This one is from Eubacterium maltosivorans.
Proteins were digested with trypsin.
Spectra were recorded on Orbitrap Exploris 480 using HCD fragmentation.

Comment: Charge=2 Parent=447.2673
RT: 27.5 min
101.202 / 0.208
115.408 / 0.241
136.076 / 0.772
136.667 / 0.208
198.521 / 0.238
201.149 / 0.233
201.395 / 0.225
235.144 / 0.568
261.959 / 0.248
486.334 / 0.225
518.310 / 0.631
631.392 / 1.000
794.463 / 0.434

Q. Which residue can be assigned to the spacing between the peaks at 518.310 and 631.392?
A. A difference of 113.082 is observed; it matches leucine or isoleucine (L/I), residue mass 113.084.

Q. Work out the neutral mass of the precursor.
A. 892.520 Da; that is (m/z − 1.00728) times 2.

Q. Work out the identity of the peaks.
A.
136.08 → imm. Y
235.14 → a2
518.31 → y4
631.39 → y5
794.46 → y6

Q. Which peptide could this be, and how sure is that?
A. VYLLMVR
Assignment confidence: firm
Not ruled out: none close

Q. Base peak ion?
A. It is y5 at m/z 631.392: the last 5 residues (LLMVR), charge 1+.

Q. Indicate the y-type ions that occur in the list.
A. y4, y5 and y6.